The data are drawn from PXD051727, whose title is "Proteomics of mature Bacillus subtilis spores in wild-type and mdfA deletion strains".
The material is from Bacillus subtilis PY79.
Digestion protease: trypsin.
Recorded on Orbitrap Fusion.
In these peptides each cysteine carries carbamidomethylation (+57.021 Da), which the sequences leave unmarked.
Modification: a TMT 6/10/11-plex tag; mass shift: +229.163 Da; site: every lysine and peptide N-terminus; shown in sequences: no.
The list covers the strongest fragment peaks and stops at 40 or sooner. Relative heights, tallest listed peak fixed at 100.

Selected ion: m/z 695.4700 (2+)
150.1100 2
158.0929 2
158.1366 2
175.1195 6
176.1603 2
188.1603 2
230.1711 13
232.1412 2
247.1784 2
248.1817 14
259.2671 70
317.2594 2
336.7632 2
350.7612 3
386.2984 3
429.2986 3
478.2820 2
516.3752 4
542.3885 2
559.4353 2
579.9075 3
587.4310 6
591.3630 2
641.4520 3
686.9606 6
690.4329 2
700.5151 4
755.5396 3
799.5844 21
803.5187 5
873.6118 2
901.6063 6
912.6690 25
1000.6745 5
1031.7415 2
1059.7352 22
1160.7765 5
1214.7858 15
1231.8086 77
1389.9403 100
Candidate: KIVLFVGR
Reliability: 99%
Lower-ranked matches: none found
Mods: only the fixed ones
Calculated monoisotopic mass: 1388.9273 Da
Error: -1.4 ppm
Share of listed intensity explained: 49%
Bond coverage: 7 of 7
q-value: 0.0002
Protein match: Spore coat protein SA (cotSA, P46915)
Organism: Bacillus subtilis
Residues whose order the peaks leave open: none
Fragment matches: 175.1195 y1+, 232.1412 y2+, 478.2820 y4+, 591.3630 y5+, 690.4329 y6+, 803.5187 y7+, 587.4310 b1+, 700.5151 b2+, 799.5844 b3+, 912.6690 b4+, 1059.7352 b5+, 579.9075 b6++, 158.0929 y1-NH3+, 559.4353 a1+, 1031.7415 a5+, 686.9606 precursor-NH3++, 1389.9403 precursor+, 230.1711 cleaved tag